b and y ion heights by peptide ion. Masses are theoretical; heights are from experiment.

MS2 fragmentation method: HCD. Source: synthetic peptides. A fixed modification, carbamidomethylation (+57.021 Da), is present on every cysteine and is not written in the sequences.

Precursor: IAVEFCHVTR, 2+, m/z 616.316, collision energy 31
948.436	100 (y7)
819.393	86 (y6)
185.128	74 (b2)
524.256	65 (y8++)
1047.504	65 (y8)
559.774	51 (y9++)
672.325	45 (y5)
1118.541	29 (y9)
474.721	27 (y7++)
512.294	25 (y4)
410.200	22 (y6++)
276.167	16 (y2)
284.197	16 (b3)
375.235	12 (y3)
175.119	11 (y1)
413.239	7 (b4)
336.666	4 (y5++)
857.397	3 (b7)
956.466	3 (b8)
1057.514	2 (b9)

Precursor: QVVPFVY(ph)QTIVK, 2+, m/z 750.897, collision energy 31
1174.591	100 (y9)
587.799	86 (y9++)
228.134	50 (b2)
327.203	24 (b3)
930.470	16 (y7)
831.401	14 (y6)
1273.659	12 (y10)
1077.538	11 (y8)
637.333	10 (y10++)
147.113	6 (y1)
246.181	6 (y2)
539.273	6 (y8++)
460.313	3 (y4)
359.265	1 (y3)

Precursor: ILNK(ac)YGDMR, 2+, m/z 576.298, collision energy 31
925.420	100 (y7)
306.159	62 (y2)
641.271	58 (y5)
811.377	28 (y6)
478.208	26 (y4)
1038.504	22 (y8)
227.175	21 (b2)
463.213	8 (y7++)
175.119	7 (y1)
511.324	7 (b4)
519.755	7 (y8++)
341.218	5 (b3)
406.192	4 (y6++)
421.186	3 (y3)
846.436	1 (b7)